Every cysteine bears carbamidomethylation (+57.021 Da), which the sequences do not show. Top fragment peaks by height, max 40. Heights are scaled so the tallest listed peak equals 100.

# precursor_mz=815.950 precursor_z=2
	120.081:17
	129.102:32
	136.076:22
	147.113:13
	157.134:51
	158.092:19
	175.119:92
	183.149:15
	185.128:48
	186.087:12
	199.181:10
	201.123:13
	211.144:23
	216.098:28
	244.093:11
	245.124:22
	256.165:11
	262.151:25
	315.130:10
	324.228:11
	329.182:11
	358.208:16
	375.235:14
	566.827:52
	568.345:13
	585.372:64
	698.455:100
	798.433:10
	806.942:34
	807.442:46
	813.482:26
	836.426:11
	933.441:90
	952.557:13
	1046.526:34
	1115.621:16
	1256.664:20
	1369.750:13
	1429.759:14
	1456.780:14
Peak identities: y1 at 175.119; y2 at 262.151; y3 at 375.235; y5 at 585.372; y6 at 698.455; y7 at 813.482; y9++ at 566.827; b2 at 185.128; b3 at 256.165; b8 at 933.441; b9 at 1046.526; b11 at 1256.664; b12 at 1369.750; b13 at 1456.780; y1-NH3 at 158.092; y2-NH3 at 245.124; y3-NH3 at 358.208; y5-NH3 at 568.345; y8-NH3 at 952.557; y9-NH3 at 1115.621; a2 at 157.134; parent-H2O++ at 806.942; parent-NH3++ at 807.442; IP-CO internal at 183.149; AN internal at 186.087; LS internal at 201.123; IP internal at 211.144; NE-CO internal at 216.098; NE internal at 244.093; ANE internal at 315.130; IPL internal at 324.228; immonium Y at 136.076
Potential peptides:
#1 ALANEYRDIPLLSR (confidence 99%)
Intensity explained: 89%; Protein: Adenylosuccinate lyase (purB, B6EIL0); Protein positions: 156-169; Protein's organism: Aliivibrio salmonicida; Measured neutral mass: 1629.885 Da; Order taken from the database: A1-L2, N4-E5, Y6-R7, P10-L11

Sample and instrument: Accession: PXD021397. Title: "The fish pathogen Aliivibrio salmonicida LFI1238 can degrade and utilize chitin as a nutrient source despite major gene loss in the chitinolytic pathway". Organism of origin: Aliivibrio salmonicida LFI1238. Experimental condition: strain: LFI1238; medium: minimal medium with 1% beta-chitin as sole carbon source; time: mid-exponential phase. The proteins underwent trypsin digestion. Which instrument and fragmentation? Q Exactive and HCD.